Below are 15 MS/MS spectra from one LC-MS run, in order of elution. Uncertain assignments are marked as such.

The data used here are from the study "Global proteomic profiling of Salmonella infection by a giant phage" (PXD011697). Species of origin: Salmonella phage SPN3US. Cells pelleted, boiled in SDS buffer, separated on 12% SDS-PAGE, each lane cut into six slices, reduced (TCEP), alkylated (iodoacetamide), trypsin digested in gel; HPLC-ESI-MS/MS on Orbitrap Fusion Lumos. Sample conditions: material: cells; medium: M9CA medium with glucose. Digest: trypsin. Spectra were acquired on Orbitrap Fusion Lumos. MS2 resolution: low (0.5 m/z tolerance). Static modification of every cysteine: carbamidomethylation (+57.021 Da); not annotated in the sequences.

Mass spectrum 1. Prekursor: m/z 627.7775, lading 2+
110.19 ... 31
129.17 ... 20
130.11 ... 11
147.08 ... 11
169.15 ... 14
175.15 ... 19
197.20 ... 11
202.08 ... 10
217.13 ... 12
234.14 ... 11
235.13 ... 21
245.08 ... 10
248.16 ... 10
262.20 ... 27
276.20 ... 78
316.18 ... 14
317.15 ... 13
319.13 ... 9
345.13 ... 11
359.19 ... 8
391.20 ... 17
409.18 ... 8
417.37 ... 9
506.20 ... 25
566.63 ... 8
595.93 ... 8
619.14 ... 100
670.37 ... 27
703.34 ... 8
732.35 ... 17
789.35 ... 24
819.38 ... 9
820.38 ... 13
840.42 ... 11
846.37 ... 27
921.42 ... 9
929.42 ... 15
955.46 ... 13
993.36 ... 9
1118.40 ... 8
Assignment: M[Oxidation]NM[Oxidation]NILDDTR, 99%
Calculated mass: 1253.5380 Da
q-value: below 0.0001
Marked peaks: y2+ = 276.20, y7+ or b7-H2O+ = 846.37, b2+ = 262.20, y4+ = 506.20, y1+ = 175.15, y3+ = 391.20, y6+ = 732.35, a2+ = 234.14, b2-NH3+ = 245.08, y8+ = 993.36, b3+ = 409.18

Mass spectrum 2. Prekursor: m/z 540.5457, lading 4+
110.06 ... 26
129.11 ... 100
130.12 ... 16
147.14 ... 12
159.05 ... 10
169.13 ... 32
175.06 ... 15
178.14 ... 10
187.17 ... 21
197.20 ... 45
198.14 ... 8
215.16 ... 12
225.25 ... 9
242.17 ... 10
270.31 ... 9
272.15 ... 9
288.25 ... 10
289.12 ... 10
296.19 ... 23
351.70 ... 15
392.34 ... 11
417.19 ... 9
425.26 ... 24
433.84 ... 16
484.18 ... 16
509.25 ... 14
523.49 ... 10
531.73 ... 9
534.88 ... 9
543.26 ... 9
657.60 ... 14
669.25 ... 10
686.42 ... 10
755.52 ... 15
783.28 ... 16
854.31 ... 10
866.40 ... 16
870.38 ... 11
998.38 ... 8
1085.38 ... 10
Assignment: KIPVVIHSSLSGSANEDHIR, 99%
Calculated mass: 2158.1495 Da
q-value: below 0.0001
Marked peaks: H immonium = 110.06, y3+ = 425.26, y6+ = 783.28, y1+ = 175.06, y14++ = 755.52, y6++ = 392.34, y5+ = 669.25, y2+ = 288.25, y7+ = 854.31, b2+ = 242.17, y10+ = 1085.38, y10++ = 543.26, y9+ = 998.38

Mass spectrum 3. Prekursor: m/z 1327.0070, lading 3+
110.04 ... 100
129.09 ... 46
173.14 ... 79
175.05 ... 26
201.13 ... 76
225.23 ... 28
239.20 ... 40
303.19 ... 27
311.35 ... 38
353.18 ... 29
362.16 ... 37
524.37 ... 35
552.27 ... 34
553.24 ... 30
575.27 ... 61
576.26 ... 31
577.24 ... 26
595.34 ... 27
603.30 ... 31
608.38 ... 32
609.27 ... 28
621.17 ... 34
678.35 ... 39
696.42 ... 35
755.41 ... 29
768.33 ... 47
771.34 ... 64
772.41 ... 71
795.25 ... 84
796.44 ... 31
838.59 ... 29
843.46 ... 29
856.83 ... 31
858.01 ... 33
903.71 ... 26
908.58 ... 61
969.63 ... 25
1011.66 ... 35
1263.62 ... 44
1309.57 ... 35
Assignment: TVLTHSGVLYVTDDGKHIIQGPM[Oxidation]YDVSGAHPVNVTNK, 90%
Calculated mass: 3977.9946 Da
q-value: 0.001
Marked peaks: H immonium = 110.04, b8+ = 795.25, a2+ = 173.14, b2+ = 201.13, y7+ = 771.34, y8+ or b9+ = 908.58, y5+ = 575.27, y1-H2O+ = 129.09, y3+ = 362.16, b7+ = 696.42, b5+ = 552.27, b8+ iso1 = 796.44, y25+++ or b17-H2O++ = 903.71

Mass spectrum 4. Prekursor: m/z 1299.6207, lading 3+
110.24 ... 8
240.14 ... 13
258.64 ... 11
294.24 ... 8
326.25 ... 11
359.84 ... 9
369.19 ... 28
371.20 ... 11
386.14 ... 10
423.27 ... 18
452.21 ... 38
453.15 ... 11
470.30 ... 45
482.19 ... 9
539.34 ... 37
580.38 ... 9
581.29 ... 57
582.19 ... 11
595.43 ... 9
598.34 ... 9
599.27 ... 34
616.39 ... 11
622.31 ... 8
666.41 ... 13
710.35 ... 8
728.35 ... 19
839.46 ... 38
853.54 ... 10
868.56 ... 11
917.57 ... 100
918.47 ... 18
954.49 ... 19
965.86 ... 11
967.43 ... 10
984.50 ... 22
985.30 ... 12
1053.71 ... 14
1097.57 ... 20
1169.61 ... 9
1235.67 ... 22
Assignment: [Gln->pyro-Glu]-QEQTEEQQIVEEQRPVEPPVETAADVDAQTPAHSK, 90%
Calculated mass: 3895.8348 Da
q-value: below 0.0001
Marked peaks: y18++ = 917.57, b5-H2O+ = 581.29, b4+ = 470.30, y8+ = 839.46, b4-H2O+ = 452.21, y5+ = 539.34, b5+ = 599.27, b3+ = 369.19, b8+ = 984.50, b9+ = 1097.57, b6+ = 728.35, y9+ = 954.49, y10+ = 1053.71, b5-H2O+ iso1 = 582.19, b4-H2O+ iso1 = 453.15, y3+ = 371.20, b8-NH3+ = 967.43, y6-H2O+ = 622.31, b6-H2O+ = 710.35, H immonium = 110.24

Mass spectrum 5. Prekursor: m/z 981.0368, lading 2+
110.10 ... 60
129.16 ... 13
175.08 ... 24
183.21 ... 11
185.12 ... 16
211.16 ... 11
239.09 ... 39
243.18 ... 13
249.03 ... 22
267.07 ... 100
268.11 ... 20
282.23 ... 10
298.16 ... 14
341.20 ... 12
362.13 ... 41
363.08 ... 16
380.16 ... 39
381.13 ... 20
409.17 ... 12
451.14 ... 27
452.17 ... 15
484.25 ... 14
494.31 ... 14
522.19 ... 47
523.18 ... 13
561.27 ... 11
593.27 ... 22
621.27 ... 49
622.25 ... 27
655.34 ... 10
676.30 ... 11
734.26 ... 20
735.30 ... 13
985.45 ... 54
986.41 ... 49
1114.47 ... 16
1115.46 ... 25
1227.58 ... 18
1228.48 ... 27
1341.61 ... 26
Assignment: HEIAAVILEPIVQGAGGMR, 99%
Calculated mass: 1960.0564 Da
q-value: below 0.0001
Marked peaks: b2+ = 267.07, y10+ = 985.45, b6+ = 621.27, b5+ = 522.19, b3-H2O+ = 362.13, a2+ = 239.09, b3+ = 380.16, b4+ = 451.14, y1+ = 175.08, a6+ = 593.27, b2-H2O+ = 249.03, b7+ = 734.26, y12+ = 1227.58, y11+ = 1114.47, y3+ = 363.08, b5+ iso1 = 523.18, y7+ = 676.30

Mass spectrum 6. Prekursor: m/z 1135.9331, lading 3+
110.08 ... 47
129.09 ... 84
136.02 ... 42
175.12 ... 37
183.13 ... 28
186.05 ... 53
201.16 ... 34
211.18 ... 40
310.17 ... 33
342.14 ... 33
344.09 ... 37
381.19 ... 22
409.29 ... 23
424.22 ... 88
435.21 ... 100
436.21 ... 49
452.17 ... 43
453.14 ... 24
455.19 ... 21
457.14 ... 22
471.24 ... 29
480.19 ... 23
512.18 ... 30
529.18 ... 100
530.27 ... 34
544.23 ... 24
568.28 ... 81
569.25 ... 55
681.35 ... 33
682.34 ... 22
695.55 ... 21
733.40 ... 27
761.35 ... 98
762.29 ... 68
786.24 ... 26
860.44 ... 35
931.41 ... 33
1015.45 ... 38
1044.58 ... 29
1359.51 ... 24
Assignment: VTNHPLVVALCNAYGKPLVSTSANLSGLPPCR, 90%
Calculated mass: 3404.7697 Da
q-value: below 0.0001
Marked peaks: y4+ = 529.18, b7+ = 761.35, H immonium = 110.08, b4+ = 452.17, Y immonium = 136.02, y1+ = 175.12, b8+ = 860.44, b2+ = 201.16, y4+ iso1 = 530.27, y6-H2O+ = 681.35, b9+ = 931.41, y4-NH3+ = 512.18, b10+ = 1044.58, b2-H2O+ = 183.13, a7+ = 733.40, y7+ or y15++ = 786.24, y13+ = 1359.51, b7++ = 381.19, b13++ = 695.55

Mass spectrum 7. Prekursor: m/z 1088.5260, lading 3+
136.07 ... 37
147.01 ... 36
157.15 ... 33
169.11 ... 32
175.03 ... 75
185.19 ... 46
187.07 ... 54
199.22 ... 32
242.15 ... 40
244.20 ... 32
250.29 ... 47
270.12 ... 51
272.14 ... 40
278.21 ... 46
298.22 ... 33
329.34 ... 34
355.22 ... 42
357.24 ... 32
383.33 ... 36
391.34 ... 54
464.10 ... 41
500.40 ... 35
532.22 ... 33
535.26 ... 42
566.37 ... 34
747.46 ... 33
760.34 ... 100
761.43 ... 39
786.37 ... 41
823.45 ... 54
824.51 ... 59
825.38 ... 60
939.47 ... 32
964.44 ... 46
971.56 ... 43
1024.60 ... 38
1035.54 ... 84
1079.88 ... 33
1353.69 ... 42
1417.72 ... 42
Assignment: NYDAAVLAAGHCGFGLGATPTAIANM[Oxidation]QAITDR, 90%
Calculated mass: 3262.5499 Da
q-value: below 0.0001
Marked peaks: y9+ = 1035.54, y1+ = 175.03, y3+ = 391.34, a2+ = 250.29, y8+ = 964.44, b2+ = 278.21, y13+ = 1417.72, b5+ = 535.26, b4+ = 464.10, Y immonium = 136.07, y1-H2O+ = 157.15, b7+ = 747.46

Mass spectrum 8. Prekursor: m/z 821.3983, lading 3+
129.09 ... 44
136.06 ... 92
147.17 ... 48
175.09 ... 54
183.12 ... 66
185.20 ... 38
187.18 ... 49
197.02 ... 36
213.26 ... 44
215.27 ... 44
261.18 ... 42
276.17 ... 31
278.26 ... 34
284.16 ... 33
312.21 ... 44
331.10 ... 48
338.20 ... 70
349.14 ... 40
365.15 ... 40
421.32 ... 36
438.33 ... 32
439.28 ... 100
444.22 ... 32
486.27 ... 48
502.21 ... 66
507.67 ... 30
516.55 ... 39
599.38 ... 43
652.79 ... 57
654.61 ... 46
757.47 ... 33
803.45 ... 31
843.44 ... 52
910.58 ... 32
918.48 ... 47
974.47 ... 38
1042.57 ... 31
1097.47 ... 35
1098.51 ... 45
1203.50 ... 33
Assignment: DPASLDAM[Oxidation]NTLLTNAGASLNEAEK, 90%
Calculated mass: 2461.1642 Da
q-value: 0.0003
Marked peaks: y1+ = 147.17, y9+ = 918.48, y1-H2O+ = 129.09, b2+ = 213.26, b6+ = 599.38, a2+ = 185.20, b3+ = 284.16, y2+ = 276.17

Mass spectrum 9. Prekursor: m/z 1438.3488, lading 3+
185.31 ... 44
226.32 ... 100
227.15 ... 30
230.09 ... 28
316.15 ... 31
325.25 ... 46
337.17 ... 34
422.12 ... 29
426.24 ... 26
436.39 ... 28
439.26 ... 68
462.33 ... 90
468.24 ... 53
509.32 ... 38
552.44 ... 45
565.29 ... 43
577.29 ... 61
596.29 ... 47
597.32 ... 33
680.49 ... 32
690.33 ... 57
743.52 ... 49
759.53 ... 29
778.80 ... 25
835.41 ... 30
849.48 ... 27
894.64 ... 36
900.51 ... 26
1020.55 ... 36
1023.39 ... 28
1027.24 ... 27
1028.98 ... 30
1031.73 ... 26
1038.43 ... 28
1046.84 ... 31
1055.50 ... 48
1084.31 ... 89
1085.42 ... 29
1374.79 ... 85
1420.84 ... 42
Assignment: VILTGDHITDSTSSQDEYNQPQVNISLDSAGGNIM[Oxidation]SNFTK, 90%
Calculated mass: 4312.0078 Da
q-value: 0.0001
Marked peaks: y10+ = 1084.31, b11++ = 577.29, y6+ = 743.52, y20++ = 1055.50, y5+ = 596.29, a2+ = 185.31, y4+ = 509.32, y10+ iso1 = 1085.42, y2-H2O+ = 230.09, b8+ = 849.48, y9+ = 1027.24, b17++ = 900.51, b15++ = 778.80

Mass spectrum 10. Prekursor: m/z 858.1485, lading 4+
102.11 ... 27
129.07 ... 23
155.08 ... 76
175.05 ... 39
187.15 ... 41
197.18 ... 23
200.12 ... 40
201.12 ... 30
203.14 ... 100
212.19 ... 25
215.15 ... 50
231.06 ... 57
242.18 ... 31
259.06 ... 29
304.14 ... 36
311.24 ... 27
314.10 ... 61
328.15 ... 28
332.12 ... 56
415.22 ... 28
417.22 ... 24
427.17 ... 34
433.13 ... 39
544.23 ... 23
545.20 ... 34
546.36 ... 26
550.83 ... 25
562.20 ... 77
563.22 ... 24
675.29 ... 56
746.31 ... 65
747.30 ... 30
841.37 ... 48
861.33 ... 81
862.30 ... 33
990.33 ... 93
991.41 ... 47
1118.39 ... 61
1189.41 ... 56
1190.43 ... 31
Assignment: VMTLAESMTEHPELTAEEIQAQEDAIEEER, 90%
Calculated mass: 3428.5599 Da
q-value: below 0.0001
Marked peaks: a2+ = 203.14, y8+ = 990.33, y7+ = 861.33, y4+ = 562.20, y6+ = 746.31, b3-H2O+ = 314.10, y9+ = 1118.39, b2+ = 231.06, b3+ = 332.12, y5+ = 675.29, y10+ = 1189.41, y8+ iso1 = 991.41, y3+ = 433.13, y1+ = 175.05, y2+ = 304.14, b4-H2O+ = 427.17, y7+ iso1 = 862.30, y10+ iso1 = 1190.43, y6+ iso1 = 747.30, b5++ = 259.06, y3-H2O+ = 415.22, y4+ iso1 = 563.22, a4+ = 417.22, y4-H2O+ = 544.23

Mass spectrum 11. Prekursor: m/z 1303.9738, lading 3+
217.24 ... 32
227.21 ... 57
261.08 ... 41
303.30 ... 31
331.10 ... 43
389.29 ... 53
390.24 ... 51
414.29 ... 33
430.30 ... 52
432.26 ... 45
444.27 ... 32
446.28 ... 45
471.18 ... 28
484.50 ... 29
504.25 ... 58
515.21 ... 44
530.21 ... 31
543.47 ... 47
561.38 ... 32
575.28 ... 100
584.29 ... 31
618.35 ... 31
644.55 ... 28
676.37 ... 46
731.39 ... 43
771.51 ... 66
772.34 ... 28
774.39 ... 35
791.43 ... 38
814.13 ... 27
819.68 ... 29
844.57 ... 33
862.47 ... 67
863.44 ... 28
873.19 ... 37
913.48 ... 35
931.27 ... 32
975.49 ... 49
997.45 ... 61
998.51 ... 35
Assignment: VICGITADTIM[Oxidation]LQPFPEYNAAQVDEAALADTEWLK, 90%
Calculated mass: 3908.8852 Da
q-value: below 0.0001
Marked peaks: y4+ = 575.28, y7+ = 862.47, b4+ = 430.30, y8+ = 975.49, y5+ = 676.37, y3+ = 446.28, y6+ = 791.43, b9-H2O+ = 913.48, b6+ = 644.55, y7+ iso1 = 863.44

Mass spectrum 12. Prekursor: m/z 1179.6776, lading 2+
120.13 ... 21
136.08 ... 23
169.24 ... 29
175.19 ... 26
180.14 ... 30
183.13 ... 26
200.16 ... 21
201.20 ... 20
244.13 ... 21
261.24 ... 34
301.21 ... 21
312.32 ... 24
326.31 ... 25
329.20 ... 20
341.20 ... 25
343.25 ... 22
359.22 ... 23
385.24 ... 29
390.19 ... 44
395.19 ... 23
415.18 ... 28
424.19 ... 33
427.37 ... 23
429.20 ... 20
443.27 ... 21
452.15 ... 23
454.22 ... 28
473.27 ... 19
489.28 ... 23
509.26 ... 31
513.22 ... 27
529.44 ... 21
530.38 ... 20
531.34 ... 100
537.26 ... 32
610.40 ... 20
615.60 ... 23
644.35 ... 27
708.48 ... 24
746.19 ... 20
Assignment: LM[Oxidation]EFPSGVLGVALGTILLPSLSK, 60%; or another sequence or form, 40%
Marked peaks: y5+ = 531.34, b3+ = 390.19, b2+ = 261.24, b4+ = 537.26, a4+ = 509.26, y6+ = 644.35, F immonium = 120.13, y3-H2O+ = 329.20

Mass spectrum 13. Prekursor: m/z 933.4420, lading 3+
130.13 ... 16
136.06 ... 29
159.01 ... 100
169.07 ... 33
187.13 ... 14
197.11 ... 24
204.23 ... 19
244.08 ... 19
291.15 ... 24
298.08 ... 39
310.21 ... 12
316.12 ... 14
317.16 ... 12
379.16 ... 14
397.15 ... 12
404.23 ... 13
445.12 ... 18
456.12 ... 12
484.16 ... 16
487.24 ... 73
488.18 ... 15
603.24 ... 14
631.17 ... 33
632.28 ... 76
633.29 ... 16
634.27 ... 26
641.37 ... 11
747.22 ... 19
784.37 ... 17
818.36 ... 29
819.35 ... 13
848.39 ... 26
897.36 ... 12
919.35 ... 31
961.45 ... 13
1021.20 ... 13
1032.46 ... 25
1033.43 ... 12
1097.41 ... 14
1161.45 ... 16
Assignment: EDGGDM[Oxidation]ADTLYPVLSWLTWPMSIGK, 90%
Calculated mass: 2797.2979 Da
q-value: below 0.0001
Marked peaks: W immonium = 159.01, y6+ = 632.28, y8+ = 919.35, Y immonium = 136.06, y7+ = 818.36, y9+ = 1032.46, y2+ = 204.23, b14++ = 747.22, y1-NH3+ = 130.13, y6+ iso1 = 633.29, y2-NH3+ = 187.13, y7+ iso1 = 819.35, y4+ = 404.23, b10+ = 1021.20, b5-H2O+ = 456.12, y9+ iso1 = 1033.43, y3+ = 317.16, b12++ = 641.37

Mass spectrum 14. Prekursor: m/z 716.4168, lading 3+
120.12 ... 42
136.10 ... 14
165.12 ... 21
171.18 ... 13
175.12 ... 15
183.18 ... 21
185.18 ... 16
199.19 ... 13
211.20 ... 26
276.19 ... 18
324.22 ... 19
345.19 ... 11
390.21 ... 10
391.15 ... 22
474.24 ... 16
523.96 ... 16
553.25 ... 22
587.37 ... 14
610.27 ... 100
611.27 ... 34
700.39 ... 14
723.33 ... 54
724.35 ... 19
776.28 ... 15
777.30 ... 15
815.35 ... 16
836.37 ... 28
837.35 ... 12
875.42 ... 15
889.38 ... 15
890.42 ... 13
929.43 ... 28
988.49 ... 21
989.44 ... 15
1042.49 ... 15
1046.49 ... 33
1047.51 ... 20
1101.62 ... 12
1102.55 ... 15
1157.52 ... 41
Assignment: LVGPMITYLLPLLIGYTGGR, 99%
Calculated mass: 2146.2224 Da
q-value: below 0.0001
Marked peaks: y6+ = 610.27, y7+ = 723.33, y10+ = 1046.49, y8+ = 836.37, y5+ = 553.25, b9+ = 988.49, y10+ iso1 = 1047.51, y7+ iso1 = 724.35, a2+ = 185.18, y10++ = 523.96, b9+ iso1 = 989.44, y1+ = 175.12, b8+ = 875.42, Y immonium = 136.10, b10+ = 1101.62, y8+ iso1 = 837.35, y4+ = 390.21

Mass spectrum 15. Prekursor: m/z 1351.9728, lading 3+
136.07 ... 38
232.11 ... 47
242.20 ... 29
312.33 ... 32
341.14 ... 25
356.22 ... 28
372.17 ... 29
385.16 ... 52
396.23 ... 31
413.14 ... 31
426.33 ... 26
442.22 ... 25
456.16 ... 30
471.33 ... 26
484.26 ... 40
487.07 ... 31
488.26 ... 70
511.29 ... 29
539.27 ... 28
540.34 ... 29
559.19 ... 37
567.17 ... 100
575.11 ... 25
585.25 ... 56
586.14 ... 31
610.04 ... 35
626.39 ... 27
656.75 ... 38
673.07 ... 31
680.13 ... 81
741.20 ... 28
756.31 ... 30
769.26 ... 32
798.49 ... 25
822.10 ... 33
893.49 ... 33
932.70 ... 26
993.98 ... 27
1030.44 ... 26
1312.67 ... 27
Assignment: APMM[Oxidation]QTADGQIEESYSISAGLDFPSVGPQHAYLNSIGR, 30%; or APM[Oxidation]MQTADGQIEESYSISAGLDFPSVGPQHAYLNSIGR, 25%; or another sequence or form, 45%
Marked peaks (first sequence): y2+ = 232.11, Y immonium = 136.07, y12++ = 656.75, y8+ = 893.49, y12+ = 1312.67, y9+ = 1030.44, b5+ = 575.11, y15++ = 798.49